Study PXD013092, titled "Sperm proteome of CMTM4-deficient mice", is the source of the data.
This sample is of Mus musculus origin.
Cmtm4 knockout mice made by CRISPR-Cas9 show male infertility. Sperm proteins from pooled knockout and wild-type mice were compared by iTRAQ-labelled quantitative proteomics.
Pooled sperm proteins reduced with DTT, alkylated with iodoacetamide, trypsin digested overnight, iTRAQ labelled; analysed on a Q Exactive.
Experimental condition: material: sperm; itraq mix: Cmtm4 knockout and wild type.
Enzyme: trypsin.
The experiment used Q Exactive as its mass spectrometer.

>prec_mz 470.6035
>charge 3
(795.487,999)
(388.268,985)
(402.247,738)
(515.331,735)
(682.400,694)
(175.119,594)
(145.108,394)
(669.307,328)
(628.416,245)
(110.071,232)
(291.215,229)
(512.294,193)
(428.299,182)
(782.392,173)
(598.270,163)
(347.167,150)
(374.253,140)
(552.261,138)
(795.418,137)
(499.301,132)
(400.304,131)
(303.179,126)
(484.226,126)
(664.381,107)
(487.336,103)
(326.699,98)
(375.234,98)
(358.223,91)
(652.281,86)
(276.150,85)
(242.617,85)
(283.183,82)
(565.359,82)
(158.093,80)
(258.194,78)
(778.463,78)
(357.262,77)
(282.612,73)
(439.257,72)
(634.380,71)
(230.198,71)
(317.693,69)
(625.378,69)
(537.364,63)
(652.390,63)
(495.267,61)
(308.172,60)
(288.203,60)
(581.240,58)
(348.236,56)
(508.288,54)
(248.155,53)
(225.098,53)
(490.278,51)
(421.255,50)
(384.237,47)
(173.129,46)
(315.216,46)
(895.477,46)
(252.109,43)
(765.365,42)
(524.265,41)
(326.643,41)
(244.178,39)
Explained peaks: [(175.119, "y1 +R"), (347.167, "y3 +GD"), (484.226, "y4 +H"), (242.617, "y4++"), (598.270, "y5 +N"), (669.307, "y6 +A"), (782.392, "y7 +I"), (895.477, "y8 +I"), (303.179, "b2 +[iTRAQ4plex]-GT"), (402.247, "b3 +V"), (515.331, "b4 +I"), (628.416, "b5 +I"), (158.093, "y1-NH3"), (581.240, "y5-NH3"), (652.281, "y6-NH3"), (326.643, "y6-NH3++"), (765.365, "y7-NH3"), (384.237, "b3-H2O"), (374.253, "a3"), (487.336, "a4"), (110.071, "imm(H)"), (145.108, "whole tag")]
What it could be: {"[iTRAQ4plex]-GTVIIIANHGDR": "99%"}
Elemental formula: C58[13C]3H104N19[15N]O18
Monoisotopic mass: 1408.7908 Da
Share of listed intensity explained: 44%
Bonds covered: 9 of 11
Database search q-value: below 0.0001
Protein's organism: Mus musculus
Neutral mass: 1408.789 Da
Order taken from the database: G1-T2, G10-D11